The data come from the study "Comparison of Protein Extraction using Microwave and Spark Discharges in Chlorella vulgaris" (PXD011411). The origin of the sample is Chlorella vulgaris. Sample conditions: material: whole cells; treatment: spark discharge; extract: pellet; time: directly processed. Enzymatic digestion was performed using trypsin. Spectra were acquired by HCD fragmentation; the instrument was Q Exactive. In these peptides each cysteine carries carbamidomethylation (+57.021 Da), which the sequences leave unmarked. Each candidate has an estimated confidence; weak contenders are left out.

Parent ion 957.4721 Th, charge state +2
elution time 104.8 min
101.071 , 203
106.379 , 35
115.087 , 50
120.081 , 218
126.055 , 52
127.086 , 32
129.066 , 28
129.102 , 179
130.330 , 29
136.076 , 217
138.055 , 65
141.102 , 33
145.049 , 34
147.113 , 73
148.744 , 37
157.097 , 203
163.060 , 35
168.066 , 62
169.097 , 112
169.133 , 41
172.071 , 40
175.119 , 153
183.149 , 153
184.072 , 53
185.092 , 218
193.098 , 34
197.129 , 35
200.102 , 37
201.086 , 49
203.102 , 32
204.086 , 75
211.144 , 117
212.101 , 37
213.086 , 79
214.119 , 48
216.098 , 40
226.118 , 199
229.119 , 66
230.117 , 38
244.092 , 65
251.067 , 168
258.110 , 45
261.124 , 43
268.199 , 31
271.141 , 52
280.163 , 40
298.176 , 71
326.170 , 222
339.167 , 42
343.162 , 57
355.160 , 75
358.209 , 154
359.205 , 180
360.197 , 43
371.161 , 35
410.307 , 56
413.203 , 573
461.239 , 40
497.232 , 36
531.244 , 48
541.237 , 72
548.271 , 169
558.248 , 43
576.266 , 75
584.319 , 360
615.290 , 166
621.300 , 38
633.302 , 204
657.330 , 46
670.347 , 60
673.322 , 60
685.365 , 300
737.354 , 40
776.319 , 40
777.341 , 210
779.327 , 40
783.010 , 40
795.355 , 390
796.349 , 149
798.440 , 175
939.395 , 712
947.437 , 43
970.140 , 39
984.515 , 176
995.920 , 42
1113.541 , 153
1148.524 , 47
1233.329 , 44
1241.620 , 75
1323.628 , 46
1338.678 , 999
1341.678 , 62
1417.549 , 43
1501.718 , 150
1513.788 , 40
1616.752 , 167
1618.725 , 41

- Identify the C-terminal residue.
  R = arginine.

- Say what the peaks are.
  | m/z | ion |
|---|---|
| 175.119 | y1+ |
| 359.205 | y3+ |
| 584.319 | y5+ |
| 685.365 | y6+ |
| 798.440 | y7+ |
| 984.515 | y8+ |
| 1241.620 | y10+ |
| 1338.678 | y11+ |
| 1501.718 | y12+ |
| 1616.752 | y13+ |
| 185.092 | b2+ |
| 298.176 | b3+ |
| 413.203 | b4+ |
| 576.266 | b5+ |
| 673.322 | b6+ |
| 280.163 | b3-H2O+ |
| 558.248 | b5-H2O+ |
| 157.097 | a2+ |
| 548.271 | a5+ |
| 326.170 | int(PID) |
| 355.160 | int(PQE) |
| 541.237 | int(PQEW) |
| 101.071 | immonium Q |
| 136.076 | immonium Y |

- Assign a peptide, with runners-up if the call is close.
  SPIDYPQEWITPQPSR 0.99